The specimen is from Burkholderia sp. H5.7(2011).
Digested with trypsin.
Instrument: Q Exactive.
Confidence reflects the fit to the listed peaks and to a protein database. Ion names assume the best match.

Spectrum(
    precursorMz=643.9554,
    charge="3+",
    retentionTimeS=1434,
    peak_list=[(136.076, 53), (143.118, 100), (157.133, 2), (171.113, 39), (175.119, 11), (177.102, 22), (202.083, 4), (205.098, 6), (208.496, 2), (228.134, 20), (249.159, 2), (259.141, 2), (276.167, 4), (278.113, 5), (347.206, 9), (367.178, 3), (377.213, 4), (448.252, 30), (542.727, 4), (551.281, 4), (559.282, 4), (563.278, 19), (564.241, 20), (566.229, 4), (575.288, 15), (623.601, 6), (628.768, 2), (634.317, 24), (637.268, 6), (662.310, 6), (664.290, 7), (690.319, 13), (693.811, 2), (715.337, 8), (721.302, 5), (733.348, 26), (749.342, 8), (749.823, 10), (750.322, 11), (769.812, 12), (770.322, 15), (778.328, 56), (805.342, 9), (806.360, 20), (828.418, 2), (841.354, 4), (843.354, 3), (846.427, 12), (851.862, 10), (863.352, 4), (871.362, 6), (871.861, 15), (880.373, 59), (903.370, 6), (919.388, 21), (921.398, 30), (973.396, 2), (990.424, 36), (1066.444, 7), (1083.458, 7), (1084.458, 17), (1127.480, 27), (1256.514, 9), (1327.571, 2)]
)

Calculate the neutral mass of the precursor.
Mass (neutral) 1928.844 Da, computed as (m/z − 1.00728) × 3.

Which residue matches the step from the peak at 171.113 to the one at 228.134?
The peaks are 57.021 apart, matching glycine (G) with residue mass 57.021.

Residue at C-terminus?
R (arginine).

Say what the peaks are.
175.119 y1 +R, 276.167 y2 +T, 347.206 y3 +A, 575.288 y5 +NN, 690.319 y6 +D, 805.342 y7 +D, 919.388 y8 +N, 990.424 y9 +A, 1127.480 y10 +H, 564.241 y10^2+, 1256.514 y11 +E, 628.768 y11^2+, 1327.571 y12 +A, 664.290 y12^2+, 721.302 y13^2+ +N, 749.823 y14^2+ +G, 778.328 y15^2+ +G, 851.862 y16^2+ +F, 880.373 y17^2+ +G, 171.113 b2 +AV, 228.134 b3 +G, 259.141 y2-17, 973.396 y9-17, 769.812 y15-17^2+, 843.354 y16-17^2+, 871.362 y17-18^2+, 871.861 y17-17^2+, 921.398 y18-17^2+, 143.118 a2, 177.102 int(GF-28), 205.098 int(GF), 750.322 y14^2+ M+1

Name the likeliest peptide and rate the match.
1) AVGFGGNAEHANDDNNATR (prob. 99%)

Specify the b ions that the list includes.
b2 and b3.